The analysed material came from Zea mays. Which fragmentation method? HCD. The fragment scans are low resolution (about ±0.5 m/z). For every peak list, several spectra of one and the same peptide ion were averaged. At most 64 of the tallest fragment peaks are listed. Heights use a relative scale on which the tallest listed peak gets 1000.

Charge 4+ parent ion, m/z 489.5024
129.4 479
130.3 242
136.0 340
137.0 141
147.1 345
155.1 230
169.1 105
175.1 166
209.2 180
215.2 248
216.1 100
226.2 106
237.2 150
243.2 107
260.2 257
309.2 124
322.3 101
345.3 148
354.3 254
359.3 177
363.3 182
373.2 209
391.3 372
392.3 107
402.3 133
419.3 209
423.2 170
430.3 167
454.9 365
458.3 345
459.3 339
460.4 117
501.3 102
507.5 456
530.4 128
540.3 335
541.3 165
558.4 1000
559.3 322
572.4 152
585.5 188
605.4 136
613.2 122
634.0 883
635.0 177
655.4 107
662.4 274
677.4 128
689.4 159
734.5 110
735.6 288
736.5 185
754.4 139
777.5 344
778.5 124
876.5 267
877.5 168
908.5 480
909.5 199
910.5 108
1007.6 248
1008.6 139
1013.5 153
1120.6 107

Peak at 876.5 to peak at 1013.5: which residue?
Delta = 137.0; match: histidine (H) (residue mass 137.1).

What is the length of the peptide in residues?
It contains 19 residues.

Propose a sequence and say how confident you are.
1. KGPAFGMPGVHVDGMDVLK	0.99

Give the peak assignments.
y1 at 147.1 | b2-17 at 169.1 | y2-17 at 243.2 | y2 at 260.2 | b7^2+ at 345.3 | b4 at 354.3 | y3 at 359.3 | y12^3+ at 423.2 | b5 at 501.3 | y9^2+ at 507.5 | b11^2+ or b6-18 at 540.3 | b6 at 558.4 | b6 iso1 at 559.3 | y11^2+ at 585.5 | y5 at 605.4 | y12^2+ at 634.0 | y6 at 662.4 | b7 at 689.4 | y7 at 777.5 | y7 iso1 at 778.5 | y8 at 876.5 | y8 iso1 at 877.5 | y9 at 1013.5

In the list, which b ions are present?
b4, b5, b6 and b7.

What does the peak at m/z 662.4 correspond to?
mz=662.4; ion=y6; description=the last 6 residues (GMDVLK), charge 1+